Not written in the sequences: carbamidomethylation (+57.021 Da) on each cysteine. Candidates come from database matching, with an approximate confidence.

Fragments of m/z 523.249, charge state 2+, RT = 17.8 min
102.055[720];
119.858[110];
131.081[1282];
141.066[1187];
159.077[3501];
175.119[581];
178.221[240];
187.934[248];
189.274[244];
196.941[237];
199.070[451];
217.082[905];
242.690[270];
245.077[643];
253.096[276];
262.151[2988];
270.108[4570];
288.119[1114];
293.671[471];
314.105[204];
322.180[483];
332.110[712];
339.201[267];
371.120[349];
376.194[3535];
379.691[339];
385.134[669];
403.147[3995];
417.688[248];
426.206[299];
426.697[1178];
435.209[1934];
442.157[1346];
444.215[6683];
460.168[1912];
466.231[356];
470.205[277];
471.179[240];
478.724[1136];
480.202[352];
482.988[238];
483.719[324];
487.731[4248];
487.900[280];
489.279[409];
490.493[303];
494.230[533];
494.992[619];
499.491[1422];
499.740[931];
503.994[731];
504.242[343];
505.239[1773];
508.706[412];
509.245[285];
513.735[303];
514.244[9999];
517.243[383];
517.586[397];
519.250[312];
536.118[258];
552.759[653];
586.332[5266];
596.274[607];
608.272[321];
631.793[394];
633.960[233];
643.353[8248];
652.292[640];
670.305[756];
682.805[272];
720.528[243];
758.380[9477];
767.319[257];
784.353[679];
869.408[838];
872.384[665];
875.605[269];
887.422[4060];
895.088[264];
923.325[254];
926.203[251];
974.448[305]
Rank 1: ASEDGPLNSR
How sure: 0.99
Close rivals: none
Chemical formula: C41H68N14O18; Bond coverage: 9 of 9; Measured neutral mass: 1044.483 Da
Peaks accounted for:
- immonium E, 102.055
- a2, 131.081
- b2-H2O, 141.066
- b2, 159.077
- y1, 175.119
- internal-SE-H2O, 199.070
- internal-SE, 217.082
- internal-ED, 245.077
- y2, 262.151
- b3-H2O, 270.108
- b3, 288.119
- y5 2+, 293.671
- y6 2+, 322.180
- internal-SED, 332.110
- y3, 376.194
- y7 2+, 379.691
- b4-H2O, 385.134
- b4, 403.147
- y8-H2O 2+, 435.209
- b5-H2O, 442.157
- y8 2+, 444.215
- b5, 460.168
- y9-H2O 2+, 478.724
- y9 2+, 487.731
- y4, 489.279
- p-H2O 2+, 514.244
- y5, 586.332
- y6, 643.353
- b7-H2O, 652.292
- b7, 670.305
- y7, 758.380
- b8-NH3, 767.319
- b8, 784.353
- y8-H2O, 869.408
- y8, 887.422
- y9, 974.448

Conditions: Experimental condition: run type: standard. The data were collected using HCD fragmentation. The peptides are synthetic standards.